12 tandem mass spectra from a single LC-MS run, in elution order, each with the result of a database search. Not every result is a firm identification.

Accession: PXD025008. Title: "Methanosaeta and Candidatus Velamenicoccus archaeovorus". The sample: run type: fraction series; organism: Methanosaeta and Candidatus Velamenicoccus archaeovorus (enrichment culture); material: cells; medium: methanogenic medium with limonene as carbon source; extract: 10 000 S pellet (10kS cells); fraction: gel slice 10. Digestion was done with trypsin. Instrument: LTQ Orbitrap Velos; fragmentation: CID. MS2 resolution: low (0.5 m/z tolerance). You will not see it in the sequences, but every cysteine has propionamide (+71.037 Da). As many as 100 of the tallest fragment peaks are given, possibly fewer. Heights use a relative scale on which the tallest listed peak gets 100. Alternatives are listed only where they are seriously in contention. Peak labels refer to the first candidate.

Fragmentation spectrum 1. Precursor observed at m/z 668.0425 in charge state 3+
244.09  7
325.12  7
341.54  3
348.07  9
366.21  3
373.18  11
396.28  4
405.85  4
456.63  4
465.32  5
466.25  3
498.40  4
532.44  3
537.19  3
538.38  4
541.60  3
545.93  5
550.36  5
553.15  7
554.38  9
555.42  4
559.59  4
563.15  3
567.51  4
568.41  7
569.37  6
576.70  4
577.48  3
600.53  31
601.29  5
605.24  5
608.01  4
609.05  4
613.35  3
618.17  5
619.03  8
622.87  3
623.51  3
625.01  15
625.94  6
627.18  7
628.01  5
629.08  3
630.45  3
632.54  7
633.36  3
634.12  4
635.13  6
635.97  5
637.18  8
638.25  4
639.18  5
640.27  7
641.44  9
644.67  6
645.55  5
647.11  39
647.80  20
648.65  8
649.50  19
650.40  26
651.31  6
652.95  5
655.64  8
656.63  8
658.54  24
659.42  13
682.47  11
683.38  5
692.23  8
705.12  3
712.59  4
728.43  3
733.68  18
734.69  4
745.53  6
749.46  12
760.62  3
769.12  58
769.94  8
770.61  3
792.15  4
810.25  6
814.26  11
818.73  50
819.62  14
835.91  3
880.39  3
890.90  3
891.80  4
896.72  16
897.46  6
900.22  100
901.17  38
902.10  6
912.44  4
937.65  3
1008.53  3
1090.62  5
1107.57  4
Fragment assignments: 244.09 is y2 +PK | 682.47 is y6 | 733.68 is y13^2 | 769.12 is y14^2 +A | 818.73 is y15^2 +V | 900.22 is y16^2 +Y | 600.53 is y16^3 | 366.21 is b3 +TTY | 465.32 is b4 +V | 348.07 is b3-18 | 683.38 is y6 isotope
Sequences that fit:
  TTYVAEVELGKKPGQRPK with an M+1 precursor | almost certain, 99%
PTMs: none

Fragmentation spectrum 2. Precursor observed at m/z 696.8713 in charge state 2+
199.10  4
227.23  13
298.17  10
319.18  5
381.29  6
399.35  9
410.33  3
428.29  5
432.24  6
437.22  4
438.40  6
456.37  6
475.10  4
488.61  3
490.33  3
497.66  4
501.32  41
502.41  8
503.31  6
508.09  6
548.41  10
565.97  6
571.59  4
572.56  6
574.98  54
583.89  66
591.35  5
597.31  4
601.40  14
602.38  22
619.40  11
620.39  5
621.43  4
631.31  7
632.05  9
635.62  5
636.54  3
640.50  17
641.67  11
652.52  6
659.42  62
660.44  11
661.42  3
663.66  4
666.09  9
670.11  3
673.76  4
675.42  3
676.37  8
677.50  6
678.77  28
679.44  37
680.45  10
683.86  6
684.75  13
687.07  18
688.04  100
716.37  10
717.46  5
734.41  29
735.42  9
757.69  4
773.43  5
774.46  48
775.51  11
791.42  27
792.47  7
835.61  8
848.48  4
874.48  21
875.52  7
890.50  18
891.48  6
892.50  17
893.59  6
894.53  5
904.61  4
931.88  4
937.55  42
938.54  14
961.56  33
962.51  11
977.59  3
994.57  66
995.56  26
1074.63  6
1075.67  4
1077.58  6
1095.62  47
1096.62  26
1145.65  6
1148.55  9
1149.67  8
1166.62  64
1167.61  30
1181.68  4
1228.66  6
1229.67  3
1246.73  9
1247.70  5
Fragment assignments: 501.32 is y5 | 602.38 is y6 +T | 659.42 is y7 +G | 774.46 is y8 +N[Deamidated] | 937.55 is y9 +Y | 994.57 is y10 +G | 1095.62 is y11 +T | 548.41 is y11^2 | 1166.62 is y12 +A | 583.89 is y12^2 | 640.50 is y13^2 +L | 227.23 is b2 +IL | 298.17 is b3 +A | 399.35 is b4 +T | 456.37 is b5 +G | 619.40 is b6 +Y | 734.41 is b7 +N[Deamidated] | 791.42 is b8 +G | 892.50 is b9 +T | 1246.73 is b13 | 977.59 is y10-17 | 1077.58 is y11-18 | 1148.55 is y12-18 | 574.98 is y12-18^2 | 381.29 is b4-18 | 438.40 is b5-18 | 601.40 is b6-18 | 716.37 is b7-18 | 773.43 is b8-18 | 874.48 is b9-18 | 1228.66 is b13-18 | 428.29 is a5 | 591.35 is a6 | 688.04 is prec-18^2 | 502.41 is y5 isotope | 620.39 is b6 isotope | 660.44 is y7 isotope | 735.42 is b7 isotope | 775.51 is y8 isotope | 792.47 is b8 isotope | 893.59 is b9 isotope | 938.54 is y9 isotope | 995.56 is y10 isotope | 1096.62 is y11 isotope | 1167.61 is y12 isotope | 1247.70 is b13 isotope
Sequences that fit:
  ILATGYN[Deamidated]GTPSGIK | almost certain, 99%
PTMs: deamidation on N7

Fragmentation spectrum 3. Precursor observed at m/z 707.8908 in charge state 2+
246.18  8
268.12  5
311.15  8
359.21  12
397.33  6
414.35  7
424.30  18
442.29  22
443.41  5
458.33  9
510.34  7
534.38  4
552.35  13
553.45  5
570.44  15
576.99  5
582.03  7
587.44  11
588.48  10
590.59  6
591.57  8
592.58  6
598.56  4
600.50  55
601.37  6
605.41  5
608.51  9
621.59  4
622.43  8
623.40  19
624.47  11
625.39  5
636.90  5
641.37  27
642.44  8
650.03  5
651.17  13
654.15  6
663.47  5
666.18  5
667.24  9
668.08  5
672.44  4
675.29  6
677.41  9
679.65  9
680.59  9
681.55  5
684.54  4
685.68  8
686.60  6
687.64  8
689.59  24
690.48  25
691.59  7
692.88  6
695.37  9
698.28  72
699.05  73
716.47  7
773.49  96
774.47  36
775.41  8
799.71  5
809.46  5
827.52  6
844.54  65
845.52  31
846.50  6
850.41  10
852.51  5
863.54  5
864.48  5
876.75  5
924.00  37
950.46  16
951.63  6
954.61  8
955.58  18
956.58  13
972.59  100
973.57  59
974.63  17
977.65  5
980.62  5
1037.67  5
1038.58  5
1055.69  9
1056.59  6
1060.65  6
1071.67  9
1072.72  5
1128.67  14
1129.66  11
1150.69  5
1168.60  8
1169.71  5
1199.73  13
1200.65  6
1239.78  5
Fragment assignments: 246.18 is y2 +AR | 359.21 is y3 +I | 458.33 is y4 +V | 587.44 is y5 +E | 716.47 is y6 +E | 773.49 is y7 +G | 844.54 is y8 +A | 972.59 is y9 +Q | 1071.67 is y10 +V | 1128.67 is y11 +G | 1199.73 is y12 +A | 600.50 is y12^2 | 651.17 is y13^2 +T | 442.29 is b5 | 570.44 is b6 +Q | 641.37 is b7 +A | 956.58 is b10 +GEE | 1055.69 is b11 +V | 1168.60 is b12 +I | 1239.78 is b13 +A | 954.61 is y9-18 | 955.58 is y9-17 | 424.30 is b5-18 | 552.35 is b6-18 | 623.40 is b7-18 | 809.46 is b9-18 | 1037.67 is b11-18 | 1150.69 is b12-18 | 414.35 is a5 | 698.28 is prec-18^2 | 443.41 is b5 isotope | 642.44 is b7 isotope | 774.47 is y7 isotope | 845.52 is y8 isotope | 973.57 is y9 isotope | 1056.59 is b11 isotope | 1072.72 is y10 isotope | 1129.66 is y11 isotope | 1169.71 is b12 isotope | 1200.65 is y12 isotope
Sequences that fit:
  LTAGVQAGEEVIAR with an M+1 precursor | almost certain, 99%
PTMs: none

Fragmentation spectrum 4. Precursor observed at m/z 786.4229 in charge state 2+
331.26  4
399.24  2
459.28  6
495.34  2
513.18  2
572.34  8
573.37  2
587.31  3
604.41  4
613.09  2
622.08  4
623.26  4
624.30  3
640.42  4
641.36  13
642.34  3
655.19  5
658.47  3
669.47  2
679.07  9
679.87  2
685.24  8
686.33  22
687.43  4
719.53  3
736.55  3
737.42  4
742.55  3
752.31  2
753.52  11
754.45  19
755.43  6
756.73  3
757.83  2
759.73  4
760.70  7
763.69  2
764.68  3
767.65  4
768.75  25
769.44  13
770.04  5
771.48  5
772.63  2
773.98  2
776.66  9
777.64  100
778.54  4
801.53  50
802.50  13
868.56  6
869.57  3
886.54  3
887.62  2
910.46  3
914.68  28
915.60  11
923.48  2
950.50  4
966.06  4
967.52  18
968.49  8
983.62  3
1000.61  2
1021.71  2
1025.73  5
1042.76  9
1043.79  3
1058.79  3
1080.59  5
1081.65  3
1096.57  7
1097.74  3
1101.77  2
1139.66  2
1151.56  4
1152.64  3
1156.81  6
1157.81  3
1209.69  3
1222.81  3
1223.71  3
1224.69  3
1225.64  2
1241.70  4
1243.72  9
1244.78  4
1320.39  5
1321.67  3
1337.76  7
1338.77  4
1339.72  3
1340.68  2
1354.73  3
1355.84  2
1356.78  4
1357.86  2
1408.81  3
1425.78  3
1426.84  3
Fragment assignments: 331.26 is y3 +IAK | 459.28 is y4 +Q | 572.34 is y5 +L | 686.33 is y6 +N | 801.53 is y7 +N[Deamidated] | 914.68 is y8 +L | 1042.76 is y9 +Q | 1156.81 is y10 +N | 1243.72 is y11 +S | 1356.78 is y12 +L | 679.07 is y12^2 | 658.47 is b6 | 771.48 is b7 +L | 886.54 is b8 +N[Deamidated] | 1000.61 is b9 +N | 1241.70 is b11 +LQ | 1354.73 is b12 +I | 669.47 is y6-17 | 1139.66 is y10-17 | 399.24 is b4-17 | 640.42 is b6-18 | 641.36 is b6-17 | 753.52 is b7-18 | 754.45 is b7-17 | 868.56 is b8-18 | 1096.57 is b10-17 | 1223.71 is b11-18 | 1337.76 is b12-17 | 1408.81 is b13-17 | 777.64 is prec-18^2 | 573.37 is y5 isotope | 642.34 is b6-17 isotope | 687.43 is y6 isotope | 755.43 is b7-17 isotope | 772.63 is b7 isotope | 802.50 is y7 isotope | 887.62 is b8 isotope | 915.60 is y8 isotope | 1043.79 is y9 isotope | 1097.74 is b10-17 isotope | 1157.81 is y10 isotope | 1244.78 is y11 isotope | 1355.84 is b12 isotope | 1357.86 is y12 isotope
Sequences that fit:
  QSLSNQLN[Deamidated]NLQIAK | highly likely, 95%
PTMs: deamidation on N8

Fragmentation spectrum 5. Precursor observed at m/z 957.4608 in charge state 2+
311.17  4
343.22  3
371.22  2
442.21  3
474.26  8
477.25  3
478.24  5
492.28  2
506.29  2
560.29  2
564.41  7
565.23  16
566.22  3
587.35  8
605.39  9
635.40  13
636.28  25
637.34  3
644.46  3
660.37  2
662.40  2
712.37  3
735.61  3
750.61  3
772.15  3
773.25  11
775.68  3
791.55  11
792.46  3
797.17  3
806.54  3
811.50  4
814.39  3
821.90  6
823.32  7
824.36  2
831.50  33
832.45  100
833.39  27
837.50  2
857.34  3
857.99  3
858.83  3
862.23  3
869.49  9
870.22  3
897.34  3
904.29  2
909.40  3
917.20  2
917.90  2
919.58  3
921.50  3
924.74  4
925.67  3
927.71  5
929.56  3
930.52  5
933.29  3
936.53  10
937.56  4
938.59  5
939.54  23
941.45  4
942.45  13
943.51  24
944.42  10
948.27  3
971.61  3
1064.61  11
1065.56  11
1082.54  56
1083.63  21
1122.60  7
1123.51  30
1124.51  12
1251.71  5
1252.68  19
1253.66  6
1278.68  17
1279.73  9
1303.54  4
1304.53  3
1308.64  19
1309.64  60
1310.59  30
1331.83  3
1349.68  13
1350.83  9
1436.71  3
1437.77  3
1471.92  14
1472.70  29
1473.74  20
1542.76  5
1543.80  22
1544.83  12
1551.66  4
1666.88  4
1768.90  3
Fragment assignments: 478.24 is y4 | 565.23 is y5 +S | 636.28 is y6 +A | 832.45 is y8 +PV | 1123.51 is y10 +YQ | 1252.68 is y11 +E | 1309.64 is y12 +G | 1472.70 is y13 +Y | 1543.80 is y14 +A | 821.90 is y15^2 +V | 371.22 is b4 | 442.21 is b5 +A | 605.39 is b6 +Y | 662.40 is b7 +G | 791.55 is b8 +E | 1082.54 is b10 +YQ | 1278.68 is b12 +PV | 1349.68 is b13 +A | 1436.71 is b14 +S | 1551.66 is b15 +N[Deamidated] | 1666.88 is b16 +D | 814.39 is y8-18 | 942.45 is y9-18 | 943.51 is y9-17 | 587.35 is b6-18 | 644.46 is b7-18 | 936.53 is b9-18 | 1064.61 is b10-18 | 1065.56 is b10-17 | 1331.83 is b13-18 | 343.22 is a4 | 566.22 is y5 isotope | 637.34 is y6 isotope | 792.46 is b8 isotope | 833.39 is y8 isotope | 937.56 is b9-18 isotope | 944.42 is y9-17 isotope | 1083.63 is b10 isotope | 1124.51 is y10 isotope | 1253.66 is y11 isotope | 1279.73 is b12 isotope | 1310.59 is y12 isotope | 1350.83 is b13 isotope | 1473.74 is y13 isotope | 1544.83 is y14 isotope
Sequences that fit:
  LSAVAYGEYQPVASN[Deamidated]DTK | highly likely, 95%
PTMs: deamidation on N15

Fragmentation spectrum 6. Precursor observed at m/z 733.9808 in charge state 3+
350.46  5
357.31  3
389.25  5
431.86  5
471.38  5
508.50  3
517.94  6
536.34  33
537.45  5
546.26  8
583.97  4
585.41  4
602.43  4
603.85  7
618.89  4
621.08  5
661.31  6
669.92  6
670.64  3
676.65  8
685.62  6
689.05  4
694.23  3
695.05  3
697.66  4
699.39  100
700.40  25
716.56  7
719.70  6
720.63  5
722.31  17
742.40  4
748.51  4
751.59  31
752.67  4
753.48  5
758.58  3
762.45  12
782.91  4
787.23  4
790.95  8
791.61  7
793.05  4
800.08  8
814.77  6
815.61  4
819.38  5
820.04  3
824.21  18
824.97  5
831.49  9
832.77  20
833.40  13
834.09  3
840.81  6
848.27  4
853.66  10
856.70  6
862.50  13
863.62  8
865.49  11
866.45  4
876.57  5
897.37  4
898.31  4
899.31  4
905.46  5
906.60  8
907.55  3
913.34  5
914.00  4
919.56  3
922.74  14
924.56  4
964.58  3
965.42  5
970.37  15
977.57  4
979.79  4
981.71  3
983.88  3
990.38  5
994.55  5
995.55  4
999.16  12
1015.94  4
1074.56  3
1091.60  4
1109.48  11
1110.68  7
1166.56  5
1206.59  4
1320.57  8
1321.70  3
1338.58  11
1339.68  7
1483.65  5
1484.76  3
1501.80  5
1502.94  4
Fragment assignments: 389.25 is y4 | 536.34 is y5 +F | 699.39 is y6 +Y | 862.50 is y7 +Y | 919.56 is y8 +G | 1091.60 is y10 +GN[Deamidated] | 1206.59 is y11 +D | 603.85 is y11^2 | 865.49 is y15^2 | 922.74 is y16^2 +N | 357.31 is b4 | 471.38 is b5 +N | 602.43 is b6 +M | 831.49 is b8 +ND | 994.55 is b9 +Y | 1109.48 is b10 +D | 1166.56 is b11 +G | 1338.58 is b13 +N[Deamidated]G | 751.59 is b14^2 +Y | 832.77 is b15^2 +Y | 906.60 is b16^2 +F | 999.16 is b18^2 +NA | 1320.57 is b13-18 | 1483.65 is b14-18 | 546.26 is y10^2 or b10-18^2 | 970.37 is y17-17^2 or y17-18^2 | 537.45 is y5 isotope | 700.40 is y6 isotope | 863.62 is y7 isotope | 1321.70 is b13-18 isotope | 1339.68 is b13 isotope
Sequences that fit:
  SGVLNMNDYDGN[Deamidated]GYYFNAGK | almost certain, 98%
PTMs: deamidation on N12

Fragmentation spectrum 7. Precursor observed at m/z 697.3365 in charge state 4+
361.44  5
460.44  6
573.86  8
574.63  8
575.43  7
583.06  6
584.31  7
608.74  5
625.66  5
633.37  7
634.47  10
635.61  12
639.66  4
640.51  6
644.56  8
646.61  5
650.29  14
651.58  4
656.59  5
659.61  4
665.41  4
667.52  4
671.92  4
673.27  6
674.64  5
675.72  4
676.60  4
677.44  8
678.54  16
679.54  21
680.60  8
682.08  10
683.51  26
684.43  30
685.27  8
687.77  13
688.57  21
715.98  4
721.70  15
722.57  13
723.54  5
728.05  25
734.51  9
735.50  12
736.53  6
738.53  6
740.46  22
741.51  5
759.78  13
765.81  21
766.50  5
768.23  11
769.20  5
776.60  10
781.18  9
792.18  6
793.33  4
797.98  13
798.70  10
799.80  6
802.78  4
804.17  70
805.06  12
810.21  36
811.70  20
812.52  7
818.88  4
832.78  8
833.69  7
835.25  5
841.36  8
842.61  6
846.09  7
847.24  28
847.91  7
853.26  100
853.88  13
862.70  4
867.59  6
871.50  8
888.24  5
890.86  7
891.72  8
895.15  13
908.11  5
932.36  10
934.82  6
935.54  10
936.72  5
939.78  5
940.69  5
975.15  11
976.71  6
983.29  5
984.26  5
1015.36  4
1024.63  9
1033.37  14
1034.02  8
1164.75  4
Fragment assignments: 804.17 is y22^3 | 853.26 is y23^3 +F | 683.51 is b13^2 | 1033.37 is b19^2 | 776.60 is b21^3 +FN[Deamidated]
Sequences that fit:
  NDFDLTKGDGTSNEDRISVFN[Deamidated]SVVR | more likely than not, 80%
  NDFDLTKGDGTSN[Deamidated]EDRISVFNSVVR | less likely, 10%
The peaks do not settle the modification site.

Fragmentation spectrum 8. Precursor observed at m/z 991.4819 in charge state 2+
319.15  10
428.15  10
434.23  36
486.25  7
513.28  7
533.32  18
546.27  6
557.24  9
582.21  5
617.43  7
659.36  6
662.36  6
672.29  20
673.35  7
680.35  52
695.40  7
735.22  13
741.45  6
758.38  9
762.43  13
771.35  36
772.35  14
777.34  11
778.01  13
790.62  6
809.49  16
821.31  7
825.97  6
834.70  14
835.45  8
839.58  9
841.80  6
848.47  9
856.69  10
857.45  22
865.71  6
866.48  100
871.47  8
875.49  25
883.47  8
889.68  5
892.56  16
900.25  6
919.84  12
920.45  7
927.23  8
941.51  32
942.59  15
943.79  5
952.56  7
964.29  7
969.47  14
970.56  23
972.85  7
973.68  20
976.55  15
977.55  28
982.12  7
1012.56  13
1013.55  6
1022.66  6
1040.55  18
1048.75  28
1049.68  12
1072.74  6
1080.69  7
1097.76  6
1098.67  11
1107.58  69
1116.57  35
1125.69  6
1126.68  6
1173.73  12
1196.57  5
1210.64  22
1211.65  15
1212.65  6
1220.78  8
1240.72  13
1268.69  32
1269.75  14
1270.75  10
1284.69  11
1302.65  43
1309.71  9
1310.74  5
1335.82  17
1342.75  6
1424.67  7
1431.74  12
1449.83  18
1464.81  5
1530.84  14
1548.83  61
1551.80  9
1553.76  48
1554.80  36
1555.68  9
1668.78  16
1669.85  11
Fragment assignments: 319.15 is y3 +GSR | 434.23 is y4 +N[Deamidated] | 533.32 is y5 +V | 680.35 is y6 +F | 809.49 is y7 +E | 866.48 is y8 +G | 1107.58 is y10 +LQ | 1220.78 is y11 +I | 1335.82 is y12 +D | 1464.81 is y13 +E | 1551.80 is y14 +S | 892.56 is y16^2 +TM | 762.43 is b7 | 875.49 is b8 +I | 1116.57 is b10 +LQ | 1173.73 is b11 +G | 1302.65 is b12 +E | 1449.83 is b13 +F | 1548.83 is b14 +V | 662.36 is y6-18 | 848.47 is y8-18 | 976.55 is y9-18 | 659.36 is y12-18^2 | 883.47 is y16-18^2 | 857.45 is b8-18 | 970.56 is b9-18 | 1098.67 is b10-18 | 1284.69 is b12-18 | 1431.74 is b13-18 | 1530.84 is b14-18
Sequences that fit:
  VVTMSEDILQGEFVN[Deamidated]GSR | highly likely, 95%
PTMs: deamidation on N15

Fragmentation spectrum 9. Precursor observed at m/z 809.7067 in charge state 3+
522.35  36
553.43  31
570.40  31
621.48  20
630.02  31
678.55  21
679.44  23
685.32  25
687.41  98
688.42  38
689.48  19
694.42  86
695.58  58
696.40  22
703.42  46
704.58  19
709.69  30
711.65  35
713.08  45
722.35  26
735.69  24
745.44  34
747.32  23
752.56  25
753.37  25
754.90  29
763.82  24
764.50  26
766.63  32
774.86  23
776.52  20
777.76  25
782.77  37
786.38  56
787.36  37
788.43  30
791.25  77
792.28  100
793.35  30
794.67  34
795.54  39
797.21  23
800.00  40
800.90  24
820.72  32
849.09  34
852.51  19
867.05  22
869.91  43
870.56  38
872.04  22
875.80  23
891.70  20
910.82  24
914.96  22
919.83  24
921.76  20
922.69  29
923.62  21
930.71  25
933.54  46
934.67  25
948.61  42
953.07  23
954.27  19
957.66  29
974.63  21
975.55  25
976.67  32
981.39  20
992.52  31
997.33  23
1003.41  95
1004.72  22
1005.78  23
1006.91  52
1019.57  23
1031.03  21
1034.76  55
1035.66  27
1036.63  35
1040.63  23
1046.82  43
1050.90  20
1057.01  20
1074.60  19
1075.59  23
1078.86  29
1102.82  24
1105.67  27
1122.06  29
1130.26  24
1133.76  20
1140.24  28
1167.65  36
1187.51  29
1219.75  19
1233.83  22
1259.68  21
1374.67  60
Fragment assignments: 782.77 is y14^2 | 975.55 is b9 | 1074.60 is b10 +V | 1187.51 is b11 +L | 630.02 is b12^2 +A | 711.65 is b13^2 +Y | 820.72 is b15^2 +AM[Oxidation] | 869.91 is b16^2 +V | 1040.63 is b19^2 +PEN[Deamidated]
Sequences that fit:
  SGCEGDEIIVLAYAM[Oxidation]VPEN[Deamidated]EAK with an M+1 precursor | about even, 50%
  SGCEGDEIIVLAYAM[Oxidation]VPENEAK with an M+2 precursor | less likely, 25%
  something else | less likely, 25%
The extra dalton could be deamidation or an isotope peak.

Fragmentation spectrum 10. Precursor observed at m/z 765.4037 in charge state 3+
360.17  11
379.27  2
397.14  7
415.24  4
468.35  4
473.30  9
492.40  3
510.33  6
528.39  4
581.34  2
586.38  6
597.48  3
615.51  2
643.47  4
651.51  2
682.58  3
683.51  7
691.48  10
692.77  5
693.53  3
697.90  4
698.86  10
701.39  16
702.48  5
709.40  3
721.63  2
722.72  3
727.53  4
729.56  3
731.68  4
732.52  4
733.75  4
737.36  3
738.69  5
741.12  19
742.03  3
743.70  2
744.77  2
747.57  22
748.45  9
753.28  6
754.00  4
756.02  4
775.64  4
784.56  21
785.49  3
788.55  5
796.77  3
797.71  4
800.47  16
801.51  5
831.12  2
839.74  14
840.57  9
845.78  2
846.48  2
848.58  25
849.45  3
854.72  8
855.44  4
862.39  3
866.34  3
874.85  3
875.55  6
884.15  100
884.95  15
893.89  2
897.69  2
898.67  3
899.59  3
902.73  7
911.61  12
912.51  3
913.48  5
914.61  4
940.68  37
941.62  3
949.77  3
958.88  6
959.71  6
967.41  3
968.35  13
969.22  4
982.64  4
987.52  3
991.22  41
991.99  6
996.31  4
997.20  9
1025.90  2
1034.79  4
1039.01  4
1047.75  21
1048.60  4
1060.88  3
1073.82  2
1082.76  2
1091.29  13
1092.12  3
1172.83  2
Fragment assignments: 360.17 is y4 | 473.30 is y5 +I | 586.38 is y6 +L | 701.39 is y7 +D | 800.47 is y8 +V | 913.48 is y9 +I | 741.12 is y14^2 | 784.56 is y15^2 +S | 848.58 is y16^2 +Q | 884.15 is y17^2 +A | 940.68 is y18^2 +I | 991.22 is y19^2 +T | 1047.75 is y20^2 +L | 698.86 is y20^3 | 1091.29 is y21^2 +S | 415.24 is b4 | 528.39 is b5 +I | 727.53 is b7 +AQ | 691.48 is b13^2 | 854.72 is b16^2 +IVD | 968.35 is b18^2 +LI | 911.61 is b17^2 or b9-18 | 702.48 is y7 isotope | 801.51 is y8 isotope
Sequences that fit:
  ISLTIAQSN[Deamidated]HEGEIVDLIGGAR | highly likely, 95%
PTMs: deamidation on N9

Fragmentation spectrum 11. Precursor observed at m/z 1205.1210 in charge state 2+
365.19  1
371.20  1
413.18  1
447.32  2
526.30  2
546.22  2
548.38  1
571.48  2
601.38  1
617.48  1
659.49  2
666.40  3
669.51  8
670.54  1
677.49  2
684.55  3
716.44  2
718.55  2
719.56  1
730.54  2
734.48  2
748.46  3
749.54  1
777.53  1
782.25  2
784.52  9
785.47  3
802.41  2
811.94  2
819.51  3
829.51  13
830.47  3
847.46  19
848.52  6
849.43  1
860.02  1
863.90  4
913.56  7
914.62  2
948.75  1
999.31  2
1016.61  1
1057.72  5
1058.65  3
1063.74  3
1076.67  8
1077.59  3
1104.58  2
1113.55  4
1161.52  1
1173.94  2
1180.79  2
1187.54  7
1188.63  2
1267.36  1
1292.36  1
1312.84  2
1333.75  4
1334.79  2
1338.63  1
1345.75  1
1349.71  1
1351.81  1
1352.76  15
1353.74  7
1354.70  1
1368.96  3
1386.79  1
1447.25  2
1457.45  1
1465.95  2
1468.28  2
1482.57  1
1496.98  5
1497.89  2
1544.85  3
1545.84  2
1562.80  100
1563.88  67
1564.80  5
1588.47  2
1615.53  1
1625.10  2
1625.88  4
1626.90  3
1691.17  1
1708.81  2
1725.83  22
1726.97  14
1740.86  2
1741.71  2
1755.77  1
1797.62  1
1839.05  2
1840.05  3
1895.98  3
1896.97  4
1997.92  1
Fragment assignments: 669.51 is y6 | 784.52 is y7 +N[Deamidated] | 913.56 is y8 +E | 1076.67 is y9 +Y | 1352.76 is y11 +FE | 1562.80 is y13 +PI | 1725.83 is y14 +Y | 1839.05 is y15 +L | 1895.98 is y16 +G | 1063.74 is y18^2 +ET | 571.48 is b6 | 684.55 is b7 +L | 847.46 is b8 +Y | 1057.72 is b10 +PI | 1333.75 is b12 +FE | 1496.98 is b13 +Y | 1625.88 is b14 +E | 1740.86 is b15 +N[Deamidated] | 1544.85 is y13-18 | 666.40 is b7-18 | 829.51 is b8-18 | 819.51 is a8 | 670.54 is y6 isotope | 785.47 is y7 isotope | 848.52 is b8 isotope | 914.62 is y8 isotope | 1077.59 is y9 isotope | 1353.74 is y11 isotope | 1497.89 is b13 isotope | 1563.88 is y13 isotope | 1626.90 is b14 isotope | 1726.97 is y14 isotope | 1741.71 is b15 isotope | 1840.05 is y15 isotope | 1896.97 is y16 isotope
Sequences that fit:
  LAVETGLYPIFEYEN[Deamidated]GQLVPR | almost certain, 98%
PTMs: deamidation on N15

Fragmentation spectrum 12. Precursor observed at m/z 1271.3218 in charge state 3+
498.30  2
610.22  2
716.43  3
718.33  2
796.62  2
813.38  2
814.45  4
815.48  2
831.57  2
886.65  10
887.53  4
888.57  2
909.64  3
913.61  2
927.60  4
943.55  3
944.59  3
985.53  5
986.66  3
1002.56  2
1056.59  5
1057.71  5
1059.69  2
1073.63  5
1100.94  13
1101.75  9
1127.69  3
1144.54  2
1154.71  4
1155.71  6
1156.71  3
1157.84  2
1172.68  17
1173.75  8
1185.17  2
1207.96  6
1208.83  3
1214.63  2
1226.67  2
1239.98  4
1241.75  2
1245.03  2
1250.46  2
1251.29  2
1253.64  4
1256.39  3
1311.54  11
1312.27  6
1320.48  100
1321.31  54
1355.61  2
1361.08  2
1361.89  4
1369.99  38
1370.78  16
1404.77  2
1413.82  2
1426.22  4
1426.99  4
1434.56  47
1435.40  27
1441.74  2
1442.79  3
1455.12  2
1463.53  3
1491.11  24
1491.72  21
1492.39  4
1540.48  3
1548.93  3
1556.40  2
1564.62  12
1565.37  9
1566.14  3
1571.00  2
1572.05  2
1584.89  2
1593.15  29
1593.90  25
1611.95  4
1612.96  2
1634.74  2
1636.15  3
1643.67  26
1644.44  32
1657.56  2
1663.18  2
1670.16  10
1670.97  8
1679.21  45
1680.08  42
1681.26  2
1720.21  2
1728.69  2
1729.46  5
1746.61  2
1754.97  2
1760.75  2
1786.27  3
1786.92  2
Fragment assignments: 716.43 is y6 | 886.65 is y8 +GI | 985.53 is y9 +V | 1127.69 is y11 +AA | 1241.75 is y12 +N | 1355.61 is y13 +N | 1442.79 is y14 +S | 1100.94 is y20^2 | 1320.48 is y24^2 | 1369.99 is y25^2 +V | 1434.56 is y26^2 +E | 1491.11 is y27^2 +L | 1564.62 is y28^2 +F | 1593.15 is y29^2 +G | 1643.67 is y30^2 +T | 1679.21 is y31^2 +A | 831.57 is b9 | 944.59 is b10 +L | 1073.63 is b11 +E | 1172.68 is b12 +V | 1611.95 is b16 | 1463.53 is b28^2 | 1491.72 is b29^2 +G | 814.45 is b9-17 | 1154.71 is b12-18 | 1311.54 is y24-18^2 or y24-17^2 | 1670.16 is y31-18^2 or y31-17^2 | 815.48 is b9-17 isotope | 887.53 is y8 isotope | 986.66 is y9 isotope | 1173.75 is b12 isotope | 1612.96 is b16 isotope
Sequences that fit:
  GIANVATGFLEVPQTIGQEWKESNNAAVGIFAGFFK with an M+1 precursor | about even, 45%
  GIANVATGFLEVPQTIGQ[Deamidated]EWKESNNAAVGIFAGFFK | about even, 45%
The extra dalton could be deamidation or an isotope peak.